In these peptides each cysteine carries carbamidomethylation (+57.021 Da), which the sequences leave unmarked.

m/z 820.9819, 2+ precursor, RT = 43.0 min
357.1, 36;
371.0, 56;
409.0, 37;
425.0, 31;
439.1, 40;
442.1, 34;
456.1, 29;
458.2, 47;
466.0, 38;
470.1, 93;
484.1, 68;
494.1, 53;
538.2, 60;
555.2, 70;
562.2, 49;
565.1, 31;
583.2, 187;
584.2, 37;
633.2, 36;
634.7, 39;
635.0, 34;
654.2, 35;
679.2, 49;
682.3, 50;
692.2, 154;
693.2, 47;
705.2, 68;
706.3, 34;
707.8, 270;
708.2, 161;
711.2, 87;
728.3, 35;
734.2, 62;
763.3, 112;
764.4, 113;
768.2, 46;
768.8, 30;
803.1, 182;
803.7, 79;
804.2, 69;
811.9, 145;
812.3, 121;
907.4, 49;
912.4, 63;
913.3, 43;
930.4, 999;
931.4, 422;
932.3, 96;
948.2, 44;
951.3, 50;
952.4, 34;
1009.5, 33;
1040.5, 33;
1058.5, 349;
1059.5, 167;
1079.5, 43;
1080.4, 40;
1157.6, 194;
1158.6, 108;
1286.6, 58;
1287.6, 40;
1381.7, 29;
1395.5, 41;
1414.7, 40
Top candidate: LLGAEVKPVTAGSGTLK - 0.99
Elemental formula: C73H129N19O23 | Theoretical neutral mass: 1639.9509 Da | Precursor mass error: -1.0 ppm | Bonds covered: 11 of 16 | Precursor neutral mass: 1639.949 Da | Stretches of unproven order: P8-V9, G12-T15, L16-K17
Peak annotations: 456.1 a5, 484.1 b5, 555.2 a6, 562.2 y6, 583.2 b6, 584.2 b6+i, 633.2 y7, 679.2 y14(2+), 707.8 y15(2+), 711.2 b7, 734.2 y8, 764.4 y16(2+), 811.9 precursor-H2O(2+), 907.4 b9, 912.4 y10-H2O, 930.4 y10, 931.4 y10+i, 1040.5 y11-H2O, 1058.5 y11, 1059.5 y11+i, 1079.5 b11, 1157.6 y12, 1158.6 y12+i, 1286.6 y13, 1287.6 y13+i, 1381.7 b15, 1414.7 y15

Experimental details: Sample: Rhizobium cf. leguminosarum. Recorded for this sample: material: whole cell lysate; treatment: sulfoquinovose. Enzymatic digestion was performed using trypsin. Spectra were acquired by CID fragmentation; the instrument was LTQ Orbitrap Elite. The fragment scans are low resolution (about ±0.5 m/z).